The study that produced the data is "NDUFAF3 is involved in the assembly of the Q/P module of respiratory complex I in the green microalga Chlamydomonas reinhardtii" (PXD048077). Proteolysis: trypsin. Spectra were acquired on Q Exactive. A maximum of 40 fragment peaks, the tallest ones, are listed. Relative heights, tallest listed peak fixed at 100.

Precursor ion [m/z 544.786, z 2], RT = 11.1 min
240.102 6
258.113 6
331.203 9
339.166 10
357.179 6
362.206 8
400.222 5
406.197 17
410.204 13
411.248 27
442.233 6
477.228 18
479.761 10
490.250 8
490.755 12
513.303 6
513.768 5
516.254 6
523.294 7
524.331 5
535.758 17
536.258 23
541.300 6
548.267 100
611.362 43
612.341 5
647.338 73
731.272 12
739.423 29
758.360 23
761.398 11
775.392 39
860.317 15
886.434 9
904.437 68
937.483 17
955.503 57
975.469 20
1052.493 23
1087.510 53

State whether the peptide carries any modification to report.
No reportable modification.

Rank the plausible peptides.
LAEQVAAGDSK, 99%

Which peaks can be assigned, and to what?
- y4, 406.197
- y5 +A, 477.228
- y6 +A, 548.267
- y7 +V, 647.338
- y8 +Q, 775.392
- y9 +E, 904.437
- y10 +A, 975.469
- b4, 442.233
- b5 +V, 541.300
- b6 +A, 612.341
- y8-NH3, 758.360
- y9-H2O, 886.434
- b5-H2O, 523.294
- a5, 513.303
- internal EQV-H2O, 339.166
- internal EQV, 357.179

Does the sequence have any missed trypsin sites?
The peptide contains none.

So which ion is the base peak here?
m/z 548.267 is identified as y6, representing the last 6 residues (AAGDSK), charge 1+.

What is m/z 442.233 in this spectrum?
m/z 442.233 represents b4, namely the first 4 residues (LAEQ), charge 1+.

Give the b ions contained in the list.
b4, b5 and b6.